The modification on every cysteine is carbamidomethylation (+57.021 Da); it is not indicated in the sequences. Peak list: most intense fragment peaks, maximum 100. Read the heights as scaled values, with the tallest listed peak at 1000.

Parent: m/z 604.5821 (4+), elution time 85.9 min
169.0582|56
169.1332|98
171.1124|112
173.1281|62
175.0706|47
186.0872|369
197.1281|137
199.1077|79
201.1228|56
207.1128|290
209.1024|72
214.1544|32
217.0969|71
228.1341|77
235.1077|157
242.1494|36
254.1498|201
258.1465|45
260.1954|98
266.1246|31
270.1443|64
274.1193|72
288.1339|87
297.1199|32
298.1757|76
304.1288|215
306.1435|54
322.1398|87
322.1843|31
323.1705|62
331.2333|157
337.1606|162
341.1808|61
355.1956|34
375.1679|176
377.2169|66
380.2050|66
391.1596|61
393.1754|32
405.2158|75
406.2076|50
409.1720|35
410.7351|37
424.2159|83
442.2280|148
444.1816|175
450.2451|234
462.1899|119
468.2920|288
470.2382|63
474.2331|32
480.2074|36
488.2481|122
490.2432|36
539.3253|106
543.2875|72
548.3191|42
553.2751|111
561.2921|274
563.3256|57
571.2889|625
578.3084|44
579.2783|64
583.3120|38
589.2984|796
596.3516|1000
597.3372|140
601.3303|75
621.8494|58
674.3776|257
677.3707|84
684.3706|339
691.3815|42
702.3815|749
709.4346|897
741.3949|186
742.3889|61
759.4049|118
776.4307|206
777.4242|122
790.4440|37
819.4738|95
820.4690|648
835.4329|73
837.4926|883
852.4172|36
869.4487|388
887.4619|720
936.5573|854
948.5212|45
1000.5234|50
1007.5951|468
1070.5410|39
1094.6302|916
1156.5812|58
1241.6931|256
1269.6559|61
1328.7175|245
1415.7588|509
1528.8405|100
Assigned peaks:
260.1954,y2+ +IK
331.2333,y3+ +A
468.2920,y4+ +H
539.3253,y5+ +A
596.3516,y6+ +G
709.4346,y7+ +L
837.4926,y8+ +Q
936.5573,y9+ +V
1007.5951,y10+ +A
1094.6302,y11+ +S
1241.6931,y12+ +F
1328.7175,y13+ +S
1415.7588,y14+ +S
1528.8405,y15+ +L
199.1077,b2+ +TP
298.1757,b3+ +V
355.1956,b4+ +G
442.2280,b5+ +S
589.2984,b6+ +F
702.3815,b7+ +L
759.4049,b8+ +G
887.4619,b9+ +Q
820.4690,y8-NH3+
410.7351,y8-NH3++
424.2159,b5-H2O+
571.2889,b6-H2O+
684.3706,b7-H2O+
741.3949,b8-H2O+
869.4487,b9-H2O+
1070.5410,b11-NH3+
171.1124,a2+
169.1332,internal PV-CO
173.1281,internal LS-CO
175.0706,internal SS
186.0872,internal GQ
197.1281,internal PV
201.1228,internal LS
207.1128,internal SF-CO
209.1024,internal AH
214.1544,internal QL-CO
217.0969,internal SF-H2O
228.1341,internal VQ
235.1077,internal SF
242.1494,internal QL
254.1498,internal PVG
258.1465,internal SAV
266.1246,internal GAH
288.1339,internal FSA-H2O
304.1288,internal SSF-H2O
306.1435,internal FSA
322.1398,internal SSF
322.1843,internal HAI
337.1606,internal GAHA
341.1808,internal PVGS
393.1754,internal SFSA
405.2158,internal GSFL
409.1720,internal SSFS
488.2481,internal PVGSF
601.3303,internal PVGSFL
Candidate: TPVGSFLGQLSSFSAVQLGAHAIK, probability 99%
PTMs: none
Formula: C110H175N29O32
Theoretical neutral mass: 2414.2958 Da
Error: +1.4 ppm
Explained intensity: 81%
Source protein: acetyl-CoA C-acetyltransferase (SMACR_05789, A0A8S8ZIR3)
Protein positions: 16-39
Species: Sordaria macrospora
Residues whose order the peaks leave open: T1-P2, I23-K24

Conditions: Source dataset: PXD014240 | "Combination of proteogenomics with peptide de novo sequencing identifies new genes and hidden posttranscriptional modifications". Sample from Sordaria macrospora. Protein digestion was performed with trypsin.